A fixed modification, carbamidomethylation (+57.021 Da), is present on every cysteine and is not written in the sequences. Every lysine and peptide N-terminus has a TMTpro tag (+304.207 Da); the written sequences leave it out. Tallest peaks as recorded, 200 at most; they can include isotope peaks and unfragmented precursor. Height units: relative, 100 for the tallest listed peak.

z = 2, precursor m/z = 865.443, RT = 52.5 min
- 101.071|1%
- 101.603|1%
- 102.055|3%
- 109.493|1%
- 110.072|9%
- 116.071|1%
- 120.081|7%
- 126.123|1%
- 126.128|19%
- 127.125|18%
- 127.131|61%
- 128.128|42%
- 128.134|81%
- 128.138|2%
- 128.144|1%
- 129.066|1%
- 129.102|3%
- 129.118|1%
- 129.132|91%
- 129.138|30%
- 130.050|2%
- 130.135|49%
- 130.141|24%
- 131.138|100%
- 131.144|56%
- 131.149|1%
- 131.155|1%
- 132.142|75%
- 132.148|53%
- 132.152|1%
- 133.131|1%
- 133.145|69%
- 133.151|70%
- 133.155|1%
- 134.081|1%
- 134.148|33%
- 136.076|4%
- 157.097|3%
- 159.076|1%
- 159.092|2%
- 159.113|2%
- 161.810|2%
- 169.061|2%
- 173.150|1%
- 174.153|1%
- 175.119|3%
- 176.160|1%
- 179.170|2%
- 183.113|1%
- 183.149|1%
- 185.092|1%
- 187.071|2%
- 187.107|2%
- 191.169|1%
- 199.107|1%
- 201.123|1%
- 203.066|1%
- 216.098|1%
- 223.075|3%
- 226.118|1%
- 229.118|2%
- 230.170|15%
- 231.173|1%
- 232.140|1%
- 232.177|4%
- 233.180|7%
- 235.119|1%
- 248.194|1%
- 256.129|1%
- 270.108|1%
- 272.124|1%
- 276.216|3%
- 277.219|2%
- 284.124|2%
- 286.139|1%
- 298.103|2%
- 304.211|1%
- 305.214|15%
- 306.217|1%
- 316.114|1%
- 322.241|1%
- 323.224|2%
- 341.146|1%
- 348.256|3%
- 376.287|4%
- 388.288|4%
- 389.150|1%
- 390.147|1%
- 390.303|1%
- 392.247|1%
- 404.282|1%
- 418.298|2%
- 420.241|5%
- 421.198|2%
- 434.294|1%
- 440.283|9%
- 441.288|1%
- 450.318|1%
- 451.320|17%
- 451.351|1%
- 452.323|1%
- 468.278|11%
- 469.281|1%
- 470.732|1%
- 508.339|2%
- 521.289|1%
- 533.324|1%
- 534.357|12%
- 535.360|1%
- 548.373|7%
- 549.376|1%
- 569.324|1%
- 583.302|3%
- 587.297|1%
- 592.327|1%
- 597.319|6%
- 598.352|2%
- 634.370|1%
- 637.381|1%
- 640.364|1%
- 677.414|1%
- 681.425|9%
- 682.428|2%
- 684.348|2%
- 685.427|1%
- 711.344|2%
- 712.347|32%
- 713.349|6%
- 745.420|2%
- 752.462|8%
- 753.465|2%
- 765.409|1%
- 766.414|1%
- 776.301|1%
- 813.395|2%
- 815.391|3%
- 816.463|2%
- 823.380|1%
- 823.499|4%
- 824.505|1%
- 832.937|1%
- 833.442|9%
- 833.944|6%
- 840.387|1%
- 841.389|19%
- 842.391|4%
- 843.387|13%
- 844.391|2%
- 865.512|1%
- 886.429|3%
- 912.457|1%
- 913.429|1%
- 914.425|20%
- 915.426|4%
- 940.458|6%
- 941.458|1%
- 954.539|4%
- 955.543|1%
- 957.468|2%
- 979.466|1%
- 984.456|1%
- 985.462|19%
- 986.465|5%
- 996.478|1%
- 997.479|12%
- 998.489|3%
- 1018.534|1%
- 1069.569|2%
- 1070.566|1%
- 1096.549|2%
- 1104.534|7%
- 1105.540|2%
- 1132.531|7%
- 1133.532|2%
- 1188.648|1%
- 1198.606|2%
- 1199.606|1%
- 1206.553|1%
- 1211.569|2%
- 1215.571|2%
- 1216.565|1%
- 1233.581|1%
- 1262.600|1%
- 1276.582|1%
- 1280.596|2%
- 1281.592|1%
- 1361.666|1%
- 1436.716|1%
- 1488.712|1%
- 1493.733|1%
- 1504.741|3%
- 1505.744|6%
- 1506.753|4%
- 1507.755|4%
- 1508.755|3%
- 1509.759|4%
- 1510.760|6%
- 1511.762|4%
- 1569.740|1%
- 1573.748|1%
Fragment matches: 451.320 (y1) | 598.352 (y2) | 745.420 (y3) | 816.463 (y4) | 1018.534 (y6) | 1262.600 (y8) | 468.278 (b1) | 597.319 (b2) | 712.347 (b3) | 843.387 (b4) | 914.425 (b5) | 985.462 (b6) | 1132.531 (b7) | 434.294 (y1-NH3) | 534.357 (y2-CH4SO) | 681.425 (y3-CH4SO) | 752.462 (y4-CH4SO) | 823.499 (y5-CH4SO) | 954.539 (y6-CH4SO) | 1069.569 (y7-CH4SO) | 1198.606 (y8-CH4SO) | 1215.571 (b8-CH4SO) | 440.283 (a1) | 569.324 (a2) | 684.348 (a3) | 815.391 (a4) | 886.429 (a5) | 957.468 (a6) | 1104.534 (a7) | 833.442 (precursor-CH4SO²⁺) | 389.150 (int. DMAA) | 102.055 (Imm-E) | 120.081 (Imm-F) | 136.076 (Imm-Y) | 305.214 (intact tag) | 126.123 (reporter ion) | 126.128 (reporter ion) | 127.125 (reporter ion) | 127.131 (reporter ion) | 128.128 (reporter ion) | 128.134 (reporter ion) | 128.138 (reporter ion) | 129.132 (reporter ion) | 129.138 (reporter ion) | 130.135 (reporter ion) | 130.141 (reporter ion) | 131.138 (reporter ion) | 131.144 (reporter ion) | 131.149 (reporter ion) | 132.142 (reporter ion) | 132.148 (reporter ion) | 132.152 (reporter ion) | 133.145 (reporter ion) | 133.151 (reporter ion) | 133.155 (reporter ion) | 134.148 (reporter ion) | 306.217 (intact tag M+1) | 441.288 (a1 M+1) | 452.323 (y1 M+1) | 469.281 (b1 M+1) | 535.360 (y2-CH4SO M+1) | 682.428 (y3-CH4SO M+1) | 713.349 (b3 M+1) | 753.465 (y4-CH4SO M+1) | 824.505 (y5-CH4SO M+1) | 833.944 (precursor-CH4SO²⁺ M+1) | 844.391 (b4 M+1) | 915.426 (b5 M+1) | 955.543 (y6-CH4SO M+1) | 986.465 (b6 M+1) | 1070.566 (y7-CH4SO M+1) | 1105.540 (a7 M+1) | 1133.532 (b7 M+1) | 1199.606 (y8-CH4SO M+1) | 1216.565 (b8-CH4SO M+1)
Sequence: YEDMAAFM[+15.9949]K - 99%
Modifications: oxidation on M8
Molecular formula: C65[13C]14H122N12[15N]4O22S2
Cleavages seen: 8 of 8
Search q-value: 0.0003
Protein's organism: Homo sapiens
Measured neutral mass: 1728.871 Da
Order not fixed by the main ion series: none

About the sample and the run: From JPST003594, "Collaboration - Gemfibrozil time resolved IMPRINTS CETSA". The sample was sourced from Homo sapiens. The digesting enzyme was trypsin. Tandem mass spectra were obtained on Q Exactive by means of HCD fragmentation.